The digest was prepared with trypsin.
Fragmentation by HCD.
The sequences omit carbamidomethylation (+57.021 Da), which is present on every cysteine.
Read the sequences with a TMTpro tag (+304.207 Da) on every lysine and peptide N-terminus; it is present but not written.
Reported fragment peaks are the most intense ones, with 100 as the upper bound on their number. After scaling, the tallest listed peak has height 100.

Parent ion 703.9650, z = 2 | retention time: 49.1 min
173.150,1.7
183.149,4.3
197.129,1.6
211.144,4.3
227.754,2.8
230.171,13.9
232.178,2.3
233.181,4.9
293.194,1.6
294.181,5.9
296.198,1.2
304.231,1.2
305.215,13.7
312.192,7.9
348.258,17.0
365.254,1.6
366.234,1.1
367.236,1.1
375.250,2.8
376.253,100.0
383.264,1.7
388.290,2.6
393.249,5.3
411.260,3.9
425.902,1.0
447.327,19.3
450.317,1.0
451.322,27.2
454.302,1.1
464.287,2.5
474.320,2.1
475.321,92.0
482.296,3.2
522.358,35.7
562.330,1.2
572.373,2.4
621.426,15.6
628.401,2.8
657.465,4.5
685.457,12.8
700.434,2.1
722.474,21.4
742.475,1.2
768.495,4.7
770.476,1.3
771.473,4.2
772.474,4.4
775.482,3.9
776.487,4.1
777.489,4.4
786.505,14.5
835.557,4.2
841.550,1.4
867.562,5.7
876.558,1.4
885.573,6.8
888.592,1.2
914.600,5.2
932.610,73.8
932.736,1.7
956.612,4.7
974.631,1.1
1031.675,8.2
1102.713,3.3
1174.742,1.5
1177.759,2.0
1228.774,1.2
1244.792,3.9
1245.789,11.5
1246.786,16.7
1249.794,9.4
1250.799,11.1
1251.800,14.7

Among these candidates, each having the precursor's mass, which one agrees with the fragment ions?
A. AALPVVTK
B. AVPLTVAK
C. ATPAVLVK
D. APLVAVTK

Answer: B (AVPLTVAK).

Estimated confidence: firm, 99%
Peak labels:
- y1, 451.322
- y2, 522.358
- y3, 621.426
- y4, 722.474
- y5, 835.557
- y6, 932.610
- y7, 1031.675
- b1, 376.253
- b2, 475.321
- b3, 572.373
- b4, 685.457
- b5, 786.505
- b6, 885.573
- b7, 956.612
- y6-H2O, 914.600
- b5-H2O, 768.495
- b6-H2O, 867.562
- a1, 348.258
- a2, 447.327
- a4, 657.465
- internal PL-CO, 183.149
- internal VP, 197.129
- internal PL, 211.144
- internal PLT-H2O, 294.181
- internal PLT, 312.192
- internal VPLT, 411.260
- internal PLTVA, 482.296
- whole tag, 305.215